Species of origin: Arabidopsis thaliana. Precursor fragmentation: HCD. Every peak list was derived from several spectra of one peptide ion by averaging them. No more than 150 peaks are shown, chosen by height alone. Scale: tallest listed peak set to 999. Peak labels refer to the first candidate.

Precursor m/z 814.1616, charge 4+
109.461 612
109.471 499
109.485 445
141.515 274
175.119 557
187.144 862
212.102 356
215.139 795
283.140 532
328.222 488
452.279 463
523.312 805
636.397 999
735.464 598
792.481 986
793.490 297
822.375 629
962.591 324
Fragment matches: [(175.12, "y1"), (822.38, "y7"), (452.28, "b1"), (523.31, "b2"), (636.40, "b3"), (735.46, "b4"), (792.48, "b5"), (962.59, "b7"), (212.10, "internal PN"), (283.14, "internal PNA"), (793.49, "b5 iso1")]
Proposed peptide: (itraq8)-FALVGIGAIGC(cam)SPNALAQGSQDGTTC(cam)VER
How sure: 90%
Close rivals: none close
Elemental formula: C130[13C]7H225N40[15N]O46S2; Cleavages seen: 8 of 28; Protein match: GDSL esterase/lipase At1g29660 (At1g29660, Q9C7N5); Location: 215-243; Species: Arabidopsis thaliana; Residues whose order the peaks leave open: I6-G7, A8-D22, G23-E28